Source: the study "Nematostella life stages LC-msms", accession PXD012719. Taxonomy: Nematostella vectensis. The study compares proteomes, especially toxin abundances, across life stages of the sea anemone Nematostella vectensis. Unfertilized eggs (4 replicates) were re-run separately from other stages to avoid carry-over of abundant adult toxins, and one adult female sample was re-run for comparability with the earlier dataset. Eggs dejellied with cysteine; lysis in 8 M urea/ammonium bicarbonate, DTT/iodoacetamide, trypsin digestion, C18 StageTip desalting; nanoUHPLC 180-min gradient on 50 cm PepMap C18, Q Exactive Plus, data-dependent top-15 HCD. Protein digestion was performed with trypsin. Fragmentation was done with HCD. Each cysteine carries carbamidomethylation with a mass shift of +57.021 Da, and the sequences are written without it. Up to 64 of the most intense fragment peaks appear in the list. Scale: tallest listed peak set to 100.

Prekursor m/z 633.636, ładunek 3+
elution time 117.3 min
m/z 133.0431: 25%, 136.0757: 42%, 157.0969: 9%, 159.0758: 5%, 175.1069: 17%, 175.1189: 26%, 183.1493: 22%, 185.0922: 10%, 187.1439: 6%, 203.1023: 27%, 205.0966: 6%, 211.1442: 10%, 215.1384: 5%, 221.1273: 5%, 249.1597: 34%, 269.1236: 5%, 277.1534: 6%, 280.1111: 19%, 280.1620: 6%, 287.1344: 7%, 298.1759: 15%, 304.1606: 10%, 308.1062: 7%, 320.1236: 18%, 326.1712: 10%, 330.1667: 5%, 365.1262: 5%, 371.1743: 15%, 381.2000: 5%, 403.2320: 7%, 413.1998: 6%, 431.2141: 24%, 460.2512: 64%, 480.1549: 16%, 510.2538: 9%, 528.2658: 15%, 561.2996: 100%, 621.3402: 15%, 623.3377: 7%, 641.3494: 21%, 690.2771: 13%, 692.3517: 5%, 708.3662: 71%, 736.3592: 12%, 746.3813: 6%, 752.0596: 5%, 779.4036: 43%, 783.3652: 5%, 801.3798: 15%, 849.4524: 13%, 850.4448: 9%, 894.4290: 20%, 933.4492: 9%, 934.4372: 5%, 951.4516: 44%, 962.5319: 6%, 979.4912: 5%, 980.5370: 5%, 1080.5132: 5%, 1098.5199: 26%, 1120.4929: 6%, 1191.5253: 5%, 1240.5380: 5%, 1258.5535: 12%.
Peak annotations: 175.1189 (y1) | 304.1606 (y2) | 403.2320 (y3) | 460.2512 (y4) | 561.2996 (y5) | 708.3662 (y6) | 779.4036 (y7) | 894.4290 (y8) | 951.4516 (y9) | 1098.5199 (y10) | 1258.5535 (y11) | 203.1023 (b2) | 431.2141 (b4) | 528.2658 (b5) | 641.3494 (b6) | 801.3798 (b7) | 1120.4929 (b10) | 1191.5253 (b11) | 287.1344 (y2-NH3) | 381.2000 (y7-H2O(2+)) | 933.4492 (y9-H2O) | 1080.5132 (y10-H2O) | 1240.5380 (y11-H2O) | 185.0922 (b2-H2O) | 298.1759 (b3-H2O) | 413.1998 (b4-H2O) | 510.2538 (b5-H2O) | 623.3377 (b6-H2O) | 783.3652 (b7-H2O) | 175.1069 (a2) | 157.0969 (GV internal) | 159.0758 (TG internal) | 183.1493 (PI-CO internal) | 187.1439 (TI-CO internal) | 205.0966 (FG internal) | 211.1442 (PI internal) | 215.1384 (TI internal) | 280.1111 (CF-CO internal) | 308.1062 (CF internal) | 320.1236 (FGD internal) | 326.1712 (IDP internal) | 330.1667 (TID internal) | 365.1262 (CFG internal) | 371.1743 (PIC internal) | 480.1549 (CFGD internal) | 133.0431 (imm C(cam))
Peptide call: TTIDPICFGDAFTGVER (confidence 0.99)
PTMs: only the fixed ones | Calculated mass: 1897.8880 Da | Bond coverage: 14 of 16 | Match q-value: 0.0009 | Protein's organism: Nematostella vectensis | Termini: one end was not made by the enzyme | Residues the ladder does not order: I3-D4